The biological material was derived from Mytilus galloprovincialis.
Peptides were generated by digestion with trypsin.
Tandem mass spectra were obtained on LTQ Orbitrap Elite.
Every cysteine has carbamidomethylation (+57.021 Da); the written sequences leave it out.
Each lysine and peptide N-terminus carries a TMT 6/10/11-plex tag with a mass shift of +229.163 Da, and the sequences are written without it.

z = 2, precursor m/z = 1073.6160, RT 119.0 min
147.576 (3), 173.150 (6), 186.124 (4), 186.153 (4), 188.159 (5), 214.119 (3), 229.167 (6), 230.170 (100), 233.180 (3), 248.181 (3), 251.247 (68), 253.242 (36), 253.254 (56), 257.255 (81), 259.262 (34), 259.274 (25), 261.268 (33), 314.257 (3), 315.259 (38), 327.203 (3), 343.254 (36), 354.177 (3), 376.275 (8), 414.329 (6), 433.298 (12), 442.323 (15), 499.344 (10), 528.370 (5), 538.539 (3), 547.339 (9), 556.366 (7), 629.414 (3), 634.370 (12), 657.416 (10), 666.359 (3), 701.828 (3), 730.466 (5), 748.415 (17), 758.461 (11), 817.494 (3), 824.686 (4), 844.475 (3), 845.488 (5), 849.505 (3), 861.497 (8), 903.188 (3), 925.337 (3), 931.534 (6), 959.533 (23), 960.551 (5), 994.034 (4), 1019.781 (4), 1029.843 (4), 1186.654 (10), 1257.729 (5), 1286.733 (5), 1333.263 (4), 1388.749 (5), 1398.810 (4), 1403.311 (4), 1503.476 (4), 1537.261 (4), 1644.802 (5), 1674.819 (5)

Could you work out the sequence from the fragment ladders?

A neutral mass of 2145.217 Da follows from the precursor at m/z 1073.6160 with charge 2+.

y ladder as read from the C-terminus, with water plus a proton (19.018) as the base:
y1 376.275: +357.257 = K(+229.16)
y2 433.298: +57.023 = G
y3 547.339: +114.041 = N
y4 634.370: +87.031 = S
y5 748.415: +114.045 = N
y6 861.497: +113.082 = L/I
y7 960.551: +99.054 = V
y ion 1388.749: +428.198 = a gap of unknown composition
From the last y ion to the intact peptide (MH+): 757.48 = a gap of unknown composition

From the N-terminus, the b series, with one proton (1.007) as its origin:
b1 343.254: +342.247 = L/I with the terminal +229.16
b2 442.323: +99.069 = V
b3 499.344: +57.021 = G
b4 556.366: +57.022 = G
b5 657.416: +101.050 = T
b6 758.461: +101.045 = T
b7 845.488: +87.027 = S
b8 959.533: +114.045 = N
b10 1186.654: +227.121 = a gap (could be A + R, or L/I + N, or Q + V, in either order)
b12 1398.810: +212.156 = a gap (could be L/I + V, in either order)

What the steps support is LVGGTTSN(227.121 Da)VLNSNGK; they leave the rest open. L is written for L/I.

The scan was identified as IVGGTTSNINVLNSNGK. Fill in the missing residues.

The gap of 227.121 is IN, calculated 227.127.
The peptide's calculated mass is 2145.216 Da.

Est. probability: 99%
Interpreted peaks:
| m/z | ion |
|---|---|
| 214.12 | int VGG |
| 230.17 | intact tag |
| 315.26 | a1 |
| 327.20 | int INV |
| 343.25 | b1 |
| 376.28 | y1 |
| 414.33 | a2 |
| 433.30 | y2 |
| 442.32 | b2 |
| 499.34 | b3 |
| 528.37 | a4 |
| 547.34 | y3 |
| 556.37 | b4 |
| 629.41 | a5 |
| 634.37 | y4 |
| 657.42 | b5 |
| 730.47 | a6 |
| 748.42 | y5 |
| 758.46 | b6 |
| 817.49 | a7 |
| 844.48 | y6-NH3 |
| 845.49 | b7 |
| 861.50 | y6 |
| 931.53 | a8 |
| 959.53 | b8 |
| 960.55 | y7 |
| 1186.65 | b10 |
| 1388.75 | y11 |
| 1398.81 | b12 |